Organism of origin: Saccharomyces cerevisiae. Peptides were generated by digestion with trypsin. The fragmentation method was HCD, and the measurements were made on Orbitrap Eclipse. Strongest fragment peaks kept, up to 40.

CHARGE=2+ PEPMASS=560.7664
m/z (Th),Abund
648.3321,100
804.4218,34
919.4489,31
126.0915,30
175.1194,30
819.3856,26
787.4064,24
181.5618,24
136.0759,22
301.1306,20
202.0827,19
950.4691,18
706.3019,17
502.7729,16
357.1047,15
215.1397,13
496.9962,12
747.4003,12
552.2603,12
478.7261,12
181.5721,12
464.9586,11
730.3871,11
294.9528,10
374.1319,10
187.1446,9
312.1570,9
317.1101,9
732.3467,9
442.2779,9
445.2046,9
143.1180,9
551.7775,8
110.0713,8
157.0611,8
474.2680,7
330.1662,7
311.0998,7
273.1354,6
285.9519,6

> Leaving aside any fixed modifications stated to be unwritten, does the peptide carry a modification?
None.

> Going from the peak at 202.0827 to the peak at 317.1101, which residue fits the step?
The gap equals 115.0274 and corresponds to aspartate (D), which has a residue mass of 115.0269.

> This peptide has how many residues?
Peptide length = 11 residues.

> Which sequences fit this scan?
SNDGVSSAVER (prob. 99%)

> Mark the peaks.
y1 (175.1194) | y4 (474.2680) | y6 (648.3321) | y7 (747.4003) | y8 (804.4218) | y9 (919.4489) | b2 (202.0827) | b3 (317.1101) | b4 (374.1319) | b4-NH3 (357.1047)

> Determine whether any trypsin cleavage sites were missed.
None present.

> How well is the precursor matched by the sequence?
+2.3 ppm, based on a calculated m/z of 560.7651.

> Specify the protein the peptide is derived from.
DNA-directed RNA polymerase I subunit RPA135 (RPA135, P22138), residues 109 to 119.

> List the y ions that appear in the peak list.
y1, y4, y6, y7, y8 and y9.